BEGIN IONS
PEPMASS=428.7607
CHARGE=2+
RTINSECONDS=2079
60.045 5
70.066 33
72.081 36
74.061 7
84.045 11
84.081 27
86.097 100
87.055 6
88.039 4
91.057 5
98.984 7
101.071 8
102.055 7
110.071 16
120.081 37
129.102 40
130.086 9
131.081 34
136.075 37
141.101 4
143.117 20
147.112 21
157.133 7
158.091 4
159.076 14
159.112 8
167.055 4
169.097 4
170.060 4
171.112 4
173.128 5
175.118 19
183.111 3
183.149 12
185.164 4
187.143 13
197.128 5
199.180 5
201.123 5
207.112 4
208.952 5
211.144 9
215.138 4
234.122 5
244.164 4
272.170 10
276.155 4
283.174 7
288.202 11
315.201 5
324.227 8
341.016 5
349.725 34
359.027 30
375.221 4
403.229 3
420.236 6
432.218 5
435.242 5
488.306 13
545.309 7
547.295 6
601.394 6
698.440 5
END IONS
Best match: SAPLLVEK, high, 99%
Modified residues: none
Formula: C39H69N9O12
Precursor error: +0.3 ppm
Matched intensity: 51%
Bond coverage: 6 of 7
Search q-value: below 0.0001
Order not fixed by the main ion series: S1-A2
What each peak is: 147.112 = y1 +K, 276.155 = y2 +E, 375.221 = y3 +V, 488.306 = y4 +L, 601.394 = y5 +L, 698.440 = y6 +P, 349.725 = y6(2+), 159.076 = b2 +SA, 129.102 = y1-H2O, 130.086 = y1-NH3, 60.045 = a1, 131.081 = a2, 324.227 = internal PLL, 70.066 = imm(P), 72.081 = imm(V), 84.045 = imm(E-H2O), 84.081 = imm(K-NH3), 86.097 = imm(L/I), 102.055 = imm(E)

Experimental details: The sample originates from Nasonia vitripennis. The peptides come from proteins digested with trypsin. The mass spectrometer was Q Exactive HF.